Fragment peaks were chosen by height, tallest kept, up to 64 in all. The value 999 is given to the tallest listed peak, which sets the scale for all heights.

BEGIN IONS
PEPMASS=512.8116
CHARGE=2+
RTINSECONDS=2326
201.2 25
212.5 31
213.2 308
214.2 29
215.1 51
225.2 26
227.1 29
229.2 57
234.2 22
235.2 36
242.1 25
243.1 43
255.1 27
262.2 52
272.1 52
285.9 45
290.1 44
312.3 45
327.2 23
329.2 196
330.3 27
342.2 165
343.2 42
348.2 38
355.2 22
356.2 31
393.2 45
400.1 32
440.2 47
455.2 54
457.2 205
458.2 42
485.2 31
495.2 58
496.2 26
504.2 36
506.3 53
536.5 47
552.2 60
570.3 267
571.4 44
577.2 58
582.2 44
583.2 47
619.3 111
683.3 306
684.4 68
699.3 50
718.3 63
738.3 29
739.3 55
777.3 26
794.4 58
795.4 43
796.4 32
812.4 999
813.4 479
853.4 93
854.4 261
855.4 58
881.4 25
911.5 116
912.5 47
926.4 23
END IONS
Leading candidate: LVELLQGPR
Confidence in the match: firm, 99%
Other possibilities: n/a
Modified residues: none; Formula: C46H81N13O13; Calculated mass: 1023.6077 Da; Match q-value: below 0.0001; Protein: Putative acyl-CoA dehydrogenase YdbM (ydbM, P96608); Residues: 223-231; Organism: Bacillus subtilis; Measured neutral mass: 1023.609 Da
Fragment annotation: y2 272.1; y3 329.2; y4 457.2; y5 570.3; y6 683.3; y7 812.4; y8 911.5; b2 213.2; b3 342.2; b4 455.2; y2-NH3 255.1; y4-NH3 440.2; y7-H2O 794.4; y4 isotope 458.2; y5 isotope 571.4; y6 isotope 684.4; y7 isotope 813.4; y8 isotope 912.5

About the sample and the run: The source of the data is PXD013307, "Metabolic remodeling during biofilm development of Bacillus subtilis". Source species: Bacillus subtilis subsp. subtilis NCIB 3610 = ATCC 6051 = DSM 10. Sample details: strain: NCIB 3610; material: pellicle biofilm cells; time: 28 h. Proteins were proteolysed with trypsin. Peptides were fragmented with HCD. Fragments were measured at unit resolution, so match them within 0.5 m/z.